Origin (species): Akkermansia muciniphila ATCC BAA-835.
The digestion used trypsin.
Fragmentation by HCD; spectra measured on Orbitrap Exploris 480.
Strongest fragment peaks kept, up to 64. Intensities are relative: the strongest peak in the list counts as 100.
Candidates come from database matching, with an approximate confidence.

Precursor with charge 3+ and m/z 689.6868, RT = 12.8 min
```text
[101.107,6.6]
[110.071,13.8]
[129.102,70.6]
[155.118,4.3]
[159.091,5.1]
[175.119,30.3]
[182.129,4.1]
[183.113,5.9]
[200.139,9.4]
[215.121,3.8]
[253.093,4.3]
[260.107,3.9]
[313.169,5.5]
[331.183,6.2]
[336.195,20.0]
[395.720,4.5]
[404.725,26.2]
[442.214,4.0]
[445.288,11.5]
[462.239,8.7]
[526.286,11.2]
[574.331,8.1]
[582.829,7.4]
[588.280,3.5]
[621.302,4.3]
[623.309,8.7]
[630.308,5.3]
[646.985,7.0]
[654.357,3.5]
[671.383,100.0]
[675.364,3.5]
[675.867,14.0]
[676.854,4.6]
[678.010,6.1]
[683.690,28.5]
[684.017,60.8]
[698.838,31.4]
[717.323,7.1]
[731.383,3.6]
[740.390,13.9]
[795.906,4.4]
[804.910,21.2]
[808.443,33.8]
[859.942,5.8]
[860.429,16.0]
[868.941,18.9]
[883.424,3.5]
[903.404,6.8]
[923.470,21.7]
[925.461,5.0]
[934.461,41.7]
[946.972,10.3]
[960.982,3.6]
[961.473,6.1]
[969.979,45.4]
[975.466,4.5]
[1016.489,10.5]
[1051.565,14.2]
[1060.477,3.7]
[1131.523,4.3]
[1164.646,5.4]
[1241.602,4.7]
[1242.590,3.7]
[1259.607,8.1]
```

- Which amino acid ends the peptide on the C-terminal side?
  The residue is arginine (R).

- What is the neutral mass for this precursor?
  M = (m/z − 1.00728) × 3 = 2066.039 Da.

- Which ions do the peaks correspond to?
  175.12 [y(1)], 445.29 [y(4)], 574.33 [y(5)], 671.38 [y(6)], 336.20 [y(6)++], 808.44 [y(7)], 404.73 [y(7)++], 923.47 [y(8)], 462.24 [y(8)++], 1051.57 [y(9)], 526.29 [y(9)++], 1164.65 [y(10)], 582.83 [y(10)++], 675.87 [y(11)++], 740.39 [y(12)++], 804.91 [y(13)++], 868.94 [y(14)++], 934.46 [y(15)++], 623.31 [y(15)+++], 969.98 [y(16)++], 646.99 [y(16)+++], 200.14 [b(2)], 331.18 [b(3)], 588.28 [b(5)], 717.32 [b(6)], 903.40 [b(7)], 1016.49 [b(8)], 1259.61 [b(10)], 630.31 [b(10)++], 698.84 [b(11)++], 946.97 [b(16)++], 654.36 [y(6)-NH3], 395.72 [y(7)-H2O++], 731.38 [y(12)-H2O++], 795.91 [y(13)-H2O++], 859.94 [y(14)-H2O++], 860.43 [y(14)-NH3++], 925.46 [y(15)-H2O++], 960.98 [y(16)-H2O++], 961.47 [y(16)-NH3++], 182.13 [b(2)-H2O], 183.11 [b(2)-NH3], 313.17 [b(3)-H2O], 442.21 [b(4)-NH3], 1241.60 [b(10)-H2O], 1242.59 [b(10)-NH3], 621.30 [b(10)-H2O++], 101.11 [a(1)], 684.02 [precursor-NH3+++], 253.09 [int(DH)], 260.11 [int(MQ)], 110.07 [H immonium], 159.09 [W immonium]

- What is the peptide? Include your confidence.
  KAMQEEWLKDHPEAAKR
Estimated confidence: very strong
Could also be: none in contention